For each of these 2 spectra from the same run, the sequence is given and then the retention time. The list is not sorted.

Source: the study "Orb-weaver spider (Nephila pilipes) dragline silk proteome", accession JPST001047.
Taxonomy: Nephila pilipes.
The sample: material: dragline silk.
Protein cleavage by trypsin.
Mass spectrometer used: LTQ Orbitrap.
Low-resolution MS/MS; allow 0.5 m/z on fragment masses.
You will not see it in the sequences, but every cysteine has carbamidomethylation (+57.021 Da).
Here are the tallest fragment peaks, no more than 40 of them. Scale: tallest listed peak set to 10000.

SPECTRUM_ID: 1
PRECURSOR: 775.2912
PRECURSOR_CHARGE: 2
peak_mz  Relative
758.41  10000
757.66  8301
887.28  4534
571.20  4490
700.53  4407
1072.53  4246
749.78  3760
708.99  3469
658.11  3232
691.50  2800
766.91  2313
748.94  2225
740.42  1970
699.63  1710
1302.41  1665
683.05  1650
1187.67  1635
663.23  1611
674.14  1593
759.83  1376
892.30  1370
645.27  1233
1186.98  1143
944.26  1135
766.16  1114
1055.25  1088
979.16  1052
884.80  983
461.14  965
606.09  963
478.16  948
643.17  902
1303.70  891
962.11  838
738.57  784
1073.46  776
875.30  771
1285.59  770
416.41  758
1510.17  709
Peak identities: y4 at 478.16, y5 at 606.09, y6 at 663.23, y8 at 892.30, y9 at 979.16, b5 at 571.20, b6 at 658.11, b8 at 887.28, b9 at 944.26, b10 at 1072.53, b12 at 1302.41, b13^2+ at 708.99, y4-NH3 at 461.14, y6-H2O at 645.27, y8-NH3 at 875.30, y9-NH3 at 962.11, b10-NH3 at 1055.25, b12-NH3 at 1285.59, prec-H2O^2+ at 766.16, b10 13C at 1073.46
What it could be:
* GRDNQSDNGQDDND | 0.99
Elution time: 18.0 minutes

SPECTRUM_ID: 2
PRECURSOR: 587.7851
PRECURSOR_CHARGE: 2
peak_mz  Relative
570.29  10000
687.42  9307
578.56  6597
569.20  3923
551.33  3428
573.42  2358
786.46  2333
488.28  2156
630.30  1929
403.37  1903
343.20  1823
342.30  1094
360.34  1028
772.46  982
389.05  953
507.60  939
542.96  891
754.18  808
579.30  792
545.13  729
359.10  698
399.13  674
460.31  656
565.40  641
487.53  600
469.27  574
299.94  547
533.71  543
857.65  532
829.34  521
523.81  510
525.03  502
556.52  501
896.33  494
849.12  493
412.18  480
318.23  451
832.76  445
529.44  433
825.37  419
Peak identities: y4 at 403.37, y6 at 573.42, y7 at 630.30, y8 at 687.42, y9 at 786.46, y10 at 857.65, b3 at 318.23, b5 at 488.28, b9 at 772.46, b10 at 829.34, a5 at 460.31, prec-H2O^2+ at 578.56
What it could be:
* MADAVGGGLGGNR | 0.99
Elution time: 36.8 minutes